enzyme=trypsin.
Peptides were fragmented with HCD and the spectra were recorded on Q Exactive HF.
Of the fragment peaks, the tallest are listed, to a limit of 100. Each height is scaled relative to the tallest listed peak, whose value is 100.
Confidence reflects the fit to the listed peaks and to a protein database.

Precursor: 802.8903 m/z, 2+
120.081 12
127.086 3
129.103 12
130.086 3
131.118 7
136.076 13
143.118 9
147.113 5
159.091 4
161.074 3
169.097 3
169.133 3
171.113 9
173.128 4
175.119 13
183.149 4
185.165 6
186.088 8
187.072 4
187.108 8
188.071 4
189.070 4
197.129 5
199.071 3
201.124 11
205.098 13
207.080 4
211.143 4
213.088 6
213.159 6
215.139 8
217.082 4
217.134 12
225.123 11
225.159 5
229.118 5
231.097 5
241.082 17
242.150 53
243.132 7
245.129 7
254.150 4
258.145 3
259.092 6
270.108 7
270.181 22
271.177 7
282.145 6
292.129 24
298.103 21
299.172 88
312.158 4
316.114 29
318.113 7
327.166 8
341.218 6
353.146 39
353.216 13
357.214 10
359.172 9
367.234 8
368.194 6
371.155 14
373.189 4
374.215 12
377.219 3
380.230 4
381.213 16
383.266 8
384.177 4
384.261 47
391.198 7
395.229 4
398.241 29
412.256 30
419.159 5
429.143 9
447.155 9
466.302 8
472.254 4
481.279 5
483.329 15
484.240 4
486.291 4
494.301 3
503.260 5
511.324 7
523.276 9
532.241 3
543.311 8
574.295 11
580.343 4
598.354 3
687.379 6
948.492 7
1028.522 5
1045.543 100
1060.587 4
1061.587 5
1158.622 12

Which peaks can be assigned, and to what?
175.12: y1 +R, 374.22: y3 +AQ, 503.26: y4 +E, 574.30: y5 +A, 687.38: y6 +L, 948.49: y8 +FN, 1045.54: y9 +P, 523.28: y9^2+, 1158.62: y10 +L, 259.09: b2 +EE, 316.11: b3 +G, 447.16: b4 +M, 1028.52: y9-NH3, 241.08: b2-H2O, 298.10: b3-H2O, 429.14: b4-H2O, 231.10: a2, 419.16: a4, 299.17: int NLA, 318.11: int EGM, 359.17: int PFN, 472.25: int LPFN, 120.08: F immonium

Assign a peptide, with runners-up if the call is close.
EEGMLPFNLAEAQR
Probability: 0.99

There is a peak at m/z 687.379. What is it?
The peak at m/z 687.379 is assigned to y6, which represents the last 6 residues (LAEAQR), charge 1+.